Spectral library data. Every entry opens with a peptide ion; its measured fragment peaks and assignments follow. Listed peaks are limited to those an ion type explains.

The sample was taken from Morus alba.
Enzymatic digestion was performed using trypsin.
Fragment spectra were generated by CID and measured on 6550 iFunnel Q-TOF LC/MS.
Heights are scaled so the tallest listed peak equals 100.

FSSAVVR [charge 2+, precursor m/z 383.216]
#1 120.079 100% (F immonium)
#2 207.109 87% (a(2))
#3 257.160 48% (y(2)-NH3)
#4 266.169 12% (y(5)^2)
#5 274.184 15% (y(2))
#6 304.133 12% (b(3)-H2O)
#7 357.215 12% (SAVV internal)
#8 374.207 45% (prec-H2O^2)
#9 374.699 21% (prec-NH3^2)
#10 375.171 8% (b(4)-H2O)
#11 444.299 24% (y(4))
#12 474.236 15% (b(5)-H2O)
#13 531.322 68% (y(5))
#14 618.358 76% (y(6))
Confidence: good